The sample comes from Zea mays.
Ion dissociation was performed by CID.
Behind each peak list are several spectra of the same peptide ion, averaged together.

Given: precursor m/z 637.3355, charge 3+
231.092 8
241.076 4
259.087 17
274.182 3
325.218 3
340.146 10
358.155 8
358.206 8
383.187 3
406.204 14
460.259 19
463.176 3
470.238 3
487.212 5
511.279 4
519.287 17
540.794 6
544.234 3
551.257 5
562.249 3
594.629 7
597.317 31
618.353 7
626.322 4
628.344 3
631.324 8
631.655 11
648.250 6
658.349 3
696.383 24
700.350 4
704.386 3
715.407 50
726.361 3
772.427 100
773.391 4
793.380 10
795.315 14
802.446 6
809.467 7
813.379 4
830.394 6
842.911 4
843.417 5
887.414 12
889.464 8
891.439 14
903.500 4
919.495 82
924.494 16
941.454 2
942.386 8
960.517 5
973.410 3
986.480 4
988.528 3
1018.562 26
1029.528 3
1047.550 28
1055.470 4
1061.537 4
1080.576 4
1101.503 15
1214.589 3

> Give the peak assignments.
y2 274.182, b3 325.218, int(PVGE) 383.187, y3 460.259, b5 511.279, y9 2+ 540.794, b11 2+ 551.257, y16 3+ 594.629, y4 597.317, p-H2O 3+ 631.324, p-NH3 3+ 631.655, b6 658.349, y5 696.383, y12 2+ 700.350, y14 2+ 793.380, y6 809.467, b8 830.394, y15 2+ 842.911, y15 2+ M+1 843.417, b9 887.414, y16 2+ 891.439, y7 924.494, b10 986.480, y9 1080.576, b11 1101.503, b12 1214.589

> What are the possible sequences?
KPVGEFGDGVDIVHWVR
Probability correct: 99%